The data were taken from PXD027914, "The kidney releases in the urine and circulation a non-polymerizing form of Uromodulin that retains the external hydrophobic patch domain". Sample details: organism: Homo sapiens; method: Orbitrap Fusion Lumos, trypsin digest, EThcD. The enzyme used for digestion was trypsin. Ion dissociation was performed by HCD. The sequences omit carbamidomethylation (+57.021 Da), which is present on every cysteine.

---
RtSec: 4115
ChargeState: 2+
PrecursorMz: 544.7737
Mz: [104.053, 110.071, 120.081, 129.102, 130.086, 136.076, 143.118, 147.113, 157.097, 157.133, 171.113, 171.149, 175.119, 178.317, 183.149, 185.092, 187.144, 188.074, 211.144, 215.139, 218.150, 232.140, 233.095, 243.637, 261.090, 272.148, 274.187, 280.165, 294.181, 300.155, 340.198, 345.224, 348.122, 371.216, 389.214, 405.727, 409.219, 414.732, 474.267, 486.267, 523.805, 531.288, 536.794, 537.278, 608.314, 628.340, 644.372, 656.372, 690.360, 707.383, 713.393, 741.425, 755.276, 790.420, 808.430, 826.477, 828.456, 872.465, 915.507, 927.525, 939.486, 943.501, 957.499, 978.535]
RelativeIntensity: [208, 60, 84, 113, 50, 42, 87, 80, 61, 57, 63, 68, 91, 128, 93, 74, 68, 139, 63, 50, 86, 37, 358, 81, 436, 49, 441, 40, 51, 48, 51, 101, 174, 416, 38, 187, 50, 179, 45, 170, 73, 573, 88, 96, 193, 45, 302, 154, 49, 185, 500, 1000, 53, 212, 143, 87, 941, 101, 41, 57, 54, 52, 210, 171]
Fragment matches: 104.053 is immonium M; 143.118 is internal LG-CO; 157.097 is internal SP-CO; 171.113 is internal LG; 175.119 is y(1); 183.149 is internal PL-CO; 185.092 is internal SP; 211.144 is internal PL; 232.140 is y(2); 233.095 is a(2); 261.090 is b(2); 300.155 is internal LGE; 345.224 is y(3); 348.122 is b(3); 371.216 is y(7)^2; 405.727 is y(8)-H2O^2; 414.732 is y(8)^2; 474.267 is y(4); 531.288 is y(5); 644.372 is y(6); 741.425 is y(7); 828.456 is y(8); 939.486 is y(9)-H2O; 957.499 is y(9)
Rank 1: MESPLGELGR
Confidence: firm
Elemental formula: C45H77N13O16S
Monoisotopic mass: 1087.5332 Da
Precursor mass error: -0.3 ppm
Backbone bonds with an ion: 9 of 9
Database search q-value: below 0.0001
Precursor neutral mass: 1087.533 Da